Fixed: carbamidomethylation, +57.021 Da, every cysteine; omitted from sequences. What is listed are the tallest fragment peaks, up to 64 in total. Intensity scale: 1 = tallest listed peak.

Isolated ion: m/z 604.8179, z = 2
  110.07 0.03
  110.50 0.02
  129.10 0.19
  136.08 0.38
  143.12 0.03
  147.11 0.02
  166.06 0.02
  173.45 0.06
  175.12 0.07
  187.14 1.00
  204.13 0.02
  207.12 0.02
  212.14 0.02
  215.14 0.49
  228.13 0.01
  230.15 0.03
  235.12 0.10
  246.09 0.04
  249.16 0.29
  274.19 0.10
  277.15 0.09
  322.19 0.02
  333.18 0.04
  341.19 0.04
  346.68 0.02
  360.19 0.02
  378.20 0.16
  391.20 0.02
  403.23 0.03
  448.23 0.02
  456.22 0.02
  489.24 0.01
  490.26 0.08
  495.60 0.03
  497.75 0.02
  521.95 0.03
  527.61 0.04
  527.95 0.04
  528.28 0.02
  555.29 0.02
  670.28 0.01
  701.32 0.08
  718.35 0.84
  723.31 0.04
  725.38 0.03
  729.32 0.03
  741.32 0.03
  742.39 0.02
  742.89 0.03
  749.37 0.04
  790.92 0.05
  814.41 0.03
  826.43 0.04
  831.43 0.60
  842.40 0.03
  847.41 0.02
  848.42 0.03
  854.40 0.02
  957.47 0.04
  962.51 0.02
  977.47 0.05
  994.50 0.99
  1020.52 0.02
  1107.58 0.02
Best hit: TLYINNSEVR
How sure: near certain
Mods: none
Precursor mass error: +1.3 ppm
Explained intensity: 79%
Backbone bonds with an ion: 8 of 9
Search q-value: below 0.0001
Protein: Two-component response regulator (SMUL_1539, A0AA86AM61)
Measured neutral mass: 1207.621 Da
Peak assignments:
  110.07 0.03 [unassigned]
  110.50 0.02 [unassigned]
  129.10 0.19 [unassigned]
  136.08 0.38 [imm. Y]
  143.12 0.03 [unassigned]
  147.11 0.02 [unassigned]
  166.06 0.02 [unassigned]
  173.45 0.06 [unassigned]
  175.12 0.07 [y1]
  187.14 1.00 [a2]
  204.13 0.02 [unassigned]
  207.12 0.02 [unassigned]
  212.14 0.02 [unassigned]
  215.14 0.49 [b2]
  228.13 0.01 [int IN]
  230.15 0.03 [unassigned]
  235.12 0.10 [unassigned]
  246.09 0.04 [unassigned]
  249.16 0.29 [int LY-CO]
  274.19 0.10 [y2]
  277.15 0.09 [int LY]
  322.19 0.02 [unassigned]
  333.18 0.04 [unassigned]
  341.19 0.04 [unassigned]
  346.68 0.02 [unassigned]
  360.19 0.02 [b3-H2O]
  378.20 0.16 [b3]
  391.20 0.02 [int YIN]
  403.23 0.03 [y3]
  448.23 0.02 [unassigned]
  456.22 0.02 [unassigned]
  489.24 0.01 [y8-NH3++]
  490.26 0.08 [y4]
  495.60 0.03 [unassigned]
  497.75 0.02 [y8++]
  521.95 0.03 [unassigned]
  527.61 0.04 [unassigned]
  527.95 0.04 [unassigned]
  528.28 0.02 [unassigned]
  555.29 0.02 [unassigned]
  670.28 0.01 [unassigned]
  701.32 0.08 [y6-NH3]
  718.35 0.84 [y6]
  723.31 0.04 [unassigned]
  725.38 0.03 [unassigned]
  729.32 0.03 [unassigned]
  741.32 0.03 [unassigned]
  742.39 0.02 [unassigned]
  742.89 0.03 [unassigned]
  749.37 0.04 [unassigned]
  790.92 0.05 [unassigned]
  814.41 0.03 [y7-NH3]
  826.43 0.04 [unassigned]
  831.43 0.60 [y7]
  842.40 0.03 [unassigned]
  847.41 0.02 [unassigned]
  848.42 0.03 [unassigned]
  854.40 0.02 [unassigned]
  957.47 0.04 [unassigned]
  962.51 0.02 [unassigned]
  977.47 0.05 [y8-NH3]
  994.50 0.99 [y8]
  1020.52 0.02 [unassigned]
  1107.58 0.02 [y9]
Looks chimeric with: TKPHVNIGTIGHVDHGK (3+, m/z 604.00): 147.11 y1; 204.13 y2; 230.15 b2; 341.19 y3; 456.22 y4; 555.29 y5; 749.37 y7; 1020.52 y10

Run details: Species listed for the study: Sulfurospirillum multivorans and Sulfurospirillum cavolei NBRC 109482. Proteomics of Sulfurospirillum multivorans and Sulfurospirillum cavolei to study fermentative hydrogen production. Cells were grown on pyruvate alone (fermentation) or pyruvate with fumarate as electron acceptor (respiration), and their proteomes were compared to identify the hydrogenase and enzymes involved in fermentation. Sample conditions: material: cells; extract: crude extract, short SDS gel cleanup. Digestion enzyme: trypsin. Acquisition details: instrument Orbitrap Fusion, fragmentation HCD.